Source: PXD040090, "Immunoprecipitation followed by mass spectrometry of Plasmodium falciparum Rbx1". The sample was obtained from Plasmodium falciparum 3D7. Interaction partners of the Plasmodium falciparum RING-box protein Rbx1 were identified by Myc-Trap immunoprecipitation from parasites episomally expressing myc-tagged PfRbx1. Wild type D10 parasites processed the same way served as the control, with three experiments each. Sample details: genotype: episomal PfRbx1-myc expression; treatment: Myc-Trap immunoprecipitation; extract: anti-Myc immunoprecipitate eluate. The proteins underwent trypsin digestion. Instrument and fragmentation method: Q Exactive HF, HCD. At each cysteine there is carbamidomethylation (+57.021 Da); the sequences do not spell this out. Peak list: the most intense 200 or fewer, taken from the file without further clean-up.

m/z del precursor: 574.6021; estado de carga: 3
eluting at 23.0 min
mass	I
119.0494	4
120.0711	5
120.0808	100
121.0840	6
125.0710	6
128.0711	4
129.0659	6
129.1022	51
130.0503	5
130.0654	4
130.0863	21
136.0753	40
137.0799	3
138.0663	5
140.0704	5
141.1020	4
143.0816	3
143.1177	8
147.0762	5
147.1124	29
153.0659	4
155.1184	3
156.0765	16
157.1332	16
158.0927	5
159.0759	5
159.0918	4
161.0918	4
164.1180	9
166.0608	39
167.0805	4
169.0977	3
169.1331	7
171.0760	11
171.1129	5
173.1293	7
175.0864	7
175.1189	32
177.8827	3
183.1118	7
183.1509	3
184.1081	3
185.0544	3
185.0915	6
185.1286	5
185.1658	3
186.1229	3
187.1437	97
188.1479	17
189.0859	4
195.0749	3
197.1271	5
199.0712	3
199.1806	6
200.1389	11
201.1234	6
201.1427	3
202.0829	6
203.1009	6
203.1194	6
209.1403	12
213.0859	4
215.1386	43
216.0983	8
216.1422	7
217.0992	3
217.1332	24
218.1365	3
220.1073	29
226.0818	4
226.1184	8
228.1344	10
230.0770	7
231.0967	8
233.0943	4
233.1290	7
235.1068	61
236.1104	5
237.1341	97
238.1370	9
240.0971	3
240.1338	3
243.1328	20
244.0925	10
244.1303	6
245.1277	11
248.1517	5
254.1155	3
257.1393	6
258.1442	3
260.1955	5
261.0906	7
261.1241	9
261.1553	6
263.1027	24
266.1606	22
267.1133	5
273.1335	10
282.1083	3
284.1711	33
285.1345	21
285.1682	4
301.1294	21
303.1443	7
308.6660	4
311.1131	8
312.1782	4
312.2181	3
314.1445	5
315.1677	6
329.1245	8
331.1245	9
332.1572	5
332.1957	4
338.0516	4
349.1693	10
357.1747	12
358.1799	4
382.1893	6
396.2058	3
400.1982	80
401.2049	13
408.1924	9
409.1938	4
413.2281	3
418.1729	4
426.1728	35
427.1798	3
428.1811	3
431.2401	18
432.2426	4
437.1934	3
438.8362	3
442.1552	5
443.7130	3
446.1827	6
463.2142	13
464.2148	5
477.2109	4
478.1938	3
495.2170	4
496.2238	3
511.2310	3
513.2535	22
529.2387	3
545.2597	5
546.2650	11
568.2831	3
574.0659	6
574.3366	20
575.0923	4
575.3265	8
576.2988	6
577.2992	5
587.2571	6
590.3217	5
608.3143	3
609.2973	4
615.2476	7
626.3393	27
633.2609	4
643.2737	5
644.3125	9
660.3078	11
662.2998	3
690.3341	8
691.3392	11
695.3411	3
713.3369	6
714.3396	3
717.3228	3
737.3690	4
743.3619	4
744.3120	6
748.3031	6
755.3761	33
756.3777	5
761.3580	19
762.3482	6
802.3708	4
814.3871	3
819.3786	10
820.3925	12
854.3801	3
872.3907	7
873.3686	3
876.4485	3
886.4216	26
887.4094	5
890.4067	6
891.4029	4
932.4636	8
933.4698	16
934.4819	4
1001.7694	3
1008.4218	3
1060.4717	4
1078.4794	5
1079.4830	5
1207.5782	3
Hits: {"VHYPFSTETNDFHK": "very high, 99%"}
Error: -0.0 ppm
Matched intensity: 34%
Bonds covered: 10 of 13
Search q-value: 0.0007
Species: Plasmodium falciparum
Measured neutral mass: 1720.784 Da
Order not shown by the fragments: V1-H2, P4-F5, S6-T7
Peak identities:
147.1124: y1+
284.1711: y2+
431.2401: y3+
546.2650: y4+
660.3078: y5+
761.3580: y6+
890.4067: y7+
1078.4794: y9+
237.1341: b2+
400.1982: b3+
644.3125: b5+
129.1022: y1-H2O+
130.0863: y1-NH3+
266.1606: y2-H2O+
413.2281: y3-H2O+
529.2387: y4-NH3+
872.3907: y7-H2O+
873.3686: y7-NH3+
437.1934: y7-NH3++
1060.4717: y9-H2O+
382.1893: b3-H2O+
713.3369: b6-H2O+
357.1747: b6-H2O++
814.3871: b7-H2O+
209.1403: a2+
331.1245: TND internal
332.1572: PFS internal
408.1924: YPF internal
478.1938: TNDF internal
120.0808: immonium F
136.0753: immonium Y
121.0840: immonium F M+1
137.0799: immonium Y M+1
238.1370: b2+ M+1
401.2049: b3+ M+1
409.1938: YPF internal M+1
432.2426: y3+ M+1
714.3396: b6-H2O+ M+1
891.4029: y7+ M+1
1079.4830: y9+ M+1